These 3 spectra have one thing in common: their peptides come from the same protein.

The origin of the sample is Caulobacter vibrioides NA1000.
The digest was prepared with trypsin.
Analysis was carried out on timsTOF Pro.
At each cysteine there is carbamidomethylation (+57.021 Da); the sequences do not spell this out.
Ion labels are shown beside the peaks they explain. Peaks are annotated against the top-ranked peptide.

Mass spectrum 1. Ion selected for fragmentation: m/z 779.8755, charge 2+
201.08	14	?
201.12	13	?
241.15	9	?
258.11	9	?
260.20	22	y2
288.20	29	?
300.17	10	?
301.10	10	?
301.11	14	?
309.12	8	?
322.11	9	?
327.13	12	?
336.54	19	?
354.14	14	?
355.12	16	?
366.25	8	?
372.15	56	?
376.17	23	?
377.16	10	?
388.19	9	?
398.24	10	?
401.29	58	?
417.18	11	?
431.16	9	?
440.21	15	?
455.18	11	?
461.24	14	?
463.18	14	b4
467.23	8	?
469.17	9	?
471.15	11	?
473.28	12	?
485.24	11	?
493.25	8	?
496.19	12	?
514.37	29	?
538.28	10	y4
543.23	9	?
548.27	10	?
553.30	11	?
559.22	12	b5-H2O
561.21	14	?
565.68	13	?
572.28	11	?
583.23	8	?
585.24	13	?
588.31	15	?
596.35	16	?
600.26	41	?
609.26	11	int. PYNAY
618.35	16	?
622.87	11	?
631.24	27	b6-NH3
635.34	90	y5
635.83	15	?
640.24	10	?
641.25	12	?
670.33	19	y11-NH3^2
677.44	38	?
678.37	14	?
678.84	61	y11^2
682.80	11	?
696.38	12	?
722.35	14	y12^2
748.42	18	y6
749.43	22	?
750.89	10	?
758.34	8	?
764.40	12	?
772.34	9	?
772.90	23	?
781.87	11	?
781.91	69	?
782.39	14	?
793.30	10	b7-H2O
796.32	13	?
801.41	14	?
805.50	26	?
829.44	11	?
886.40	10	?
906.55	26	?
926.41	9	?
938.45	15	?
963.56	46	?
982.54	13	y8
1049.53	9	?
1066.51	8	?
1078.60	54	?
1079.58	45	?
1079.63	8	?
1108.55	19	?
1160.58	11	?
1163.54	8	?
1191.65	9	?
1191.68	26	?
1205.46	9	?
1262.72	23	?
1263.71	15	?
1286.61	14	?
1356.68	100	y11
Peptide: DSPYNAYLPYDIK (confidence 0.99)

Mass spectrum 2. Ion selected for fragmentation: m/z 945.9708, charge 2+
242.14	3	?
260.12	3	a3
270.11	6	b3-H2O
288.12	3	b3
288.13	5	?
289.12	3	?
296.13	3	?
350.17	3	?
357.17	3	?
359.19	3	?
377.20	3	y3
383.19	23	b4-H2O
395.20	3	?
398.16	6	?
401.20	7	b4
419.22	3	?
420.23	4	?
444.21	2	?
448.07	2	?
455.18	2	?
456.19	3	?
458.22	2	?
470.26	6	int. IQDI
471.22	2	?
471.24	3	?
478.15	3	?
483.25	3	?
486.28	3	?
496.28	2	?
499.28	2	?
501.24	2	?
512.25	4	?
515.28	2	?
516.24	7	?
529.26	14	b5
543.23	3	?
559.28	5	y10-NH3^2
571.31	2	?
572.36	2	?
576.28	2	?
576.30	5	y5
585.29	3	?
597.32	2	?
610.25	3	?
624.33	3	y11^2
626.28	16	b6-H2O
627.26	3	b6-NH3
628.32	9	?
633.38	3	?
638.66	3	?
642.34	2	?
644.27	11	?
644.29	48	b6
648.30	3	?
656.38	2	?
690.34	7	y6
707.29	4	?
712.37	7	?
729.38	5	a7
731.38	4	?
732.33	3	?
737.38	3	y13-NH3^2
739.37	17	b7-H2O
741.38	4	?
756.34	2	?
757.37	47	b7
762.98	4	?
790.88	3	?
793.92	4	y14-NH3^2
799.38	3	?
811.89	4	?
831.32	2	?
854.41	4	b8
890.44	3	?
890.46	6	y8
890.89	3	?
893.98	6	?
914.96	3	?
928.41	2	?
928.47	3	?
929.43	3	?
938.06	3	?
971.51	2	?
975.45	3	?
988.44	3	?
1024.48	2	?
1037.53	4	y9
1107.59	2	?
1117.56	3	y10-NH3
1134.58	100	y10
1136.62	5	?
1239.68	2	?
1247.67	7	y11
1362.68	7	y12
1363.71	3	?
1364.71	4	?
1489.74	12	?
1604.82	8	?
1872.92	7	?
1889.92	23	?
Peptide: DATIQDIPFSINAQTEK (confidence 0.99)

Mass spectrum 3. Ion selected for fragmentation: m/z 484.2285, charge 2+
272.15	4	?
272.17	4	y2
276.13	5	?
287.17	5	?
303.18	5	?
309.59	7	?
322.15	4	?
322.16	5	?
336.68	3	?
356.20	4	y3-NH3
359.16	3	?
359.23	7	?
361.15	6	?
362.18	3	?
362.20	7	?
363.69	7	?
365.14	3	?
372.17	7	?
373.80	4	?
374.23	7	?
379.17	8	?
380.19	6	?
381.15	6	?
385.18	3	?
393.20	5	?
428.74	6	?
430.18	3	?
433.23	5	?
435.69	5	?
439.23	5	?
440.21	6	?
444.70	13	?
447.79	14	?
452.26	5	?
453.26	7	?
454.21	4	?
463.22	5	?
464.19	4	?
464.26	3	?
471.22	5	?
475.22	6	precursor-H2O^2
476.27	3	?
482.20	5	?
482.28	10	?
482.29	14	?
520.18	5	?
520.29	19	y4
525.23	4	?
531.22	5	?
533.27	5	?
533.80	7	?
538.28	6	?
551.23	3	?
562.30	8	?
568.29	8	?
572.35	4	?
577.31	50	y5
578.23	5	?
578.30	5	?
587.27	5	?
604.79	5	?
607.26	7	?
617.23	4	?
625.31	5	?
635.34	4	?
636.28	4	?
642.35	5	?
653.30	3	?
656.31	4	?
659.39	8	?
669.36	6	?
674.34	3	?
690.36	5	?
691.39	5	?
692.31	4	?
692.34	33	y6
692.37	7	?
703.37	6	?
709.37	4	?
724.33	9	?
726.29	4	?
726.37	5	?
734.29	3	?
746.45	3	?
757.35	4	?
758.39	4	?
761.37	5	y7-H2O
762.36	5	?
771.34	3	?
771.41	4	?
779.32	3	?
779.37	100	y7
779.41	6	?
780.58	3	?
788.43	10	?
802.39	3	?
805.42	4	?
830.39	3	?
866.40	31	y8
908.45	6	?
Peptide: TSSDGFTPR (confidence 0.99)

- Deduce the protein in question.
  TonB-dependent receptor (CCNA_03574, A0A0H3CDQ6).

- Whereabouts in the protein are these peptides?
  DATIQDIPFSINAQTEK (55-71), DSPYNAYLPYDIK (444-456), TSSDGFTPR (504-512).

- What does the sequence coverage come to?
  The protein has 800 residues and they cover 39 of them (5%).